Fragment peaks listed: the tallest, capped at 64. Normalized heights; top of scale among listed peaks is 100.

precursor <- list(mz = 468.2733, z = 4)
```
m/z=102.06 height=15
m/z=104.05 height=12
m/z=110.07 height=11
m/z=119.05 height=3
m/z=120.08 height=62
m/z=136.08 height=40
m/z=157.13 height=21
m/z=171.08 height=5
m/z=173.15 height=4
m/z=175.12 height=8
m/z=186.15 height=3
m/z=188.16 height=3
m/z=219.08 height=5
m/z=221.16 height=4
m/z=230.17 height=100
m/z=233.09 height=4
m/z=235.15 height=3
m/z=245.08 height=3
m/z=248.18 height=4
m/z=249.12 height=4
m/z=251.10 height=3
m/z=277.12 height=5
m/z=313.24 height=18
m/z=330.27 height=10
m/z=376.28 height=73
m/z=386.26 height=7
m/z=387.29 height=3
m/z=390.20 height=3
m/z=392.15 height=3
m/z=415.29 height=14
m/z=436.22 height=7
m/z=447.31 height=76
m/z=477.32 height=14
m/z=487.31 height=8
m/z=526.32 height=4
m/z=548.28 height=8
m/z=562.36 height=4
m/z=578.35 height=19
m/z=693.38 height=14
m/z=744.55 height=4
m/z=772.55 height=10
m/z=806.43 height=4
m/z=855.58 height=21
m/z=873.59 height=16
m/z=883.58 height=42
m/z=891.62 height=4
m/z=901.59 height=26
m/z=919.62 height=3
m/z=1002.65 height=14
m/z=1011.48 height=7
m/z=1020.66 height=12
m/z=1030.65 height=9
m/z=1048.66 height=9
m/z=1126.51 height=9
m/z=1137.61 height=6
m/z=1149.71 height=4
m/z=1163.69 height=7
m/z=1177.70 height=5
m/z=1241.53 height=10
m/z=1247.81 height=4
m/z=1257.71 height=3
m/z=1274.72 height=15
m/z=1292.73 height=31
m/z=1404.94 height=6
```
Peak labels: 376.28 = y1 +K(tmt) | 447.31 = y2 +A | 578.35 = y3 +M | 693.38 = y4 +D | 487.31 = b2 +EK(tmt) | 901.59 = b4 +GK(tmt) | 1048.66 = b5 +F | 1177.70 = b6 +E | 1292.73 = b7 +D | 235.15 = b2-H2O^2 | 526.32 = b3-H2O | 883.58 = b4-H2O | 1030.65 = b5-H2O | 1274.72 = b7-H2O | 102.06 = a1 | 873.59 = a4 | 1020.66 = a5 | 1149.71 = a6 | 245.08 = internal ED | 249.12 = internal FE-CO | 277.12 = internal FE | 387.29 = internal K(tmt)G-CO | 392.15 = internal FED | 415.29 = internal K(tmt)G | 562.36 = internal GK(tmt)F | 772.55 = internal K(tmt)GK(tmt) | 919.62 = internal K(tmt)GK(tmt)F | 104.05 = imm. M | 120.08 = imm. F | 230.17 = intact tag
Candidate sequences:
* EK(tmt)GK(tmt)FEDMAK(tmt), 99%
Modifications: a TMT 6/10/11-plex tag on K2, a TMT 6/10/11-plex tag on K4 and a TMT 6/10/11-plex tag on K10
Elemental formula: C75[13C]12H143N16[15N]3O23S
Calculated mass: 1869.0639 Da
Precursor error: +0.1 ppm
Share of listed intensity explained: 68%
Cleavages seen: 7 of 9
Observed mass: 1869.064 Da

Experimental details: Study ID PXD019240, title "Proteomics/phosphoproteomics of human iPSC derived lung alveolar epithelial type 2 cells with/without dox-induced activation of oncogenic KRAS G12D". Source organism: Homo sapiens. Proteins were digested with trypsin. The instrument used was Q Exactive HF-X. Fragment m/z values are singly charged equivalents where a charge could be assigned, and as recorded otherwise.